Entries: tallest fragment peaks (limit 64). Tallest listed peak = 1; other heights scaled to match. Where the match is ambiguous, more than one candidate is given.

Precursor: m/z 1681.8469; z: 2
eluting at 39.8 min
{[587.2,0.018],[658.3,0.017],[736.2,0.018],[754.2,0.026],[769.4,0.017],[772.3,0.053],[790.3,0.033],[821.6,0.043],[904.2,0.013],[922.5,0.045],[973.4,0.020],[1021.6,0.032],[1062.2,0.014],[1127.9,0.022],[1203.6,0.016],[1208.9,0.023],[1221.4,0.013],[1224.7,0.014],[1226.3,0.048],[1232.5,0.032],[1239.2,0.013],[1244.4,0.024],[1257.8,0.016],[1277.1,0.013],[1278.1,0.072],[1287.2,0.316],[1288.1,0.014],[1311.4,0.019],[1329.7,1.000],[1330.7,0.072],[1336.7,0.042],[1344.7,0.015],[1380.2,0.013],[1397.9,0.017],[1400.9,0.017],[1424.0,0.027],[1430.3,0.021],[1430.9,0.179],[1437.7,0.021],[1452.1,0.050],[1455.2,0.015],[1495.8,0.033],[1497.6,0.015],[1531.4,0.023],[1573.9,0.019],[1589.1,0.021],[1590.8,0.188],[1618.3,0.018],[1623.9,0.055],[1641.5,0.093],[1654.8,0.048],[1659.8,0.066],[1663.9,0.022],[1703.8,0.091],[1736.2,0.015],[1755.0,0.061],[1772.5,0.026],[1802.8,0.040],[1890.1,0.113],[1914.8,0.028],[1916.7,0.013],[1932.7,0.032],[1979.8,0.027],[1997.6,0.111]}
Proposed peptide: DSVASGSSVPSSPVSESVLC(+57.02)TPPNVTYASVILR
Confidence: confident, 99%
Mods: carbamidomethylation on C20
Molecular formula: C144H236N38O52S
Calculated mass: 3361.6712 Da
Explained intensity: 74%
Backbone bonds with an ion: 15 of 32
Protein: Metabotropic glutamate receptor 1 (Grm1, P97772)
Measured neutral mass: 3361.679 Da
Order not shown by the fragments: D1-V3, S5-G6, P10-E16, P23-N24, Y27-R33
Identified fragments: 821.6 (y7); 922.5 (y8); 1021.6 (y9); 1232.5 (y11); 1329.7 (y12); 1430.9 (y13); 1590.8 (y14); 1703.8 (y15); 1802.8 (y16); 1890.1 (y17); 1287.2 (y24++); 1336.7 (y25++); 1424.0 (y27++); 1495.8 (y29++); 1531.4 (y30++); 790.3 (b9); 1659.8 (b18); 1932.7 (b20); 1278.1 (y24-H2O++); 772.3 (b9-H2O); 1641.5 (b18-H2O); 1755.0 (b19-H2O); 1914.8 (b20-H2O); 1330.7 (y12 isotope)

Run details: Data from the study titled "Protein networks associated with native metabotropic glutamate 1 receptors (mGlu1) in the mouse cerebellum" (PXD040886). The sample originates from Mus musculus. The protease here was trypsin. Which instrument and fragmentation? LTQ Orbitrap and CID. Low-resolution MS/MS; allow 0.5 m/z on fragment masses.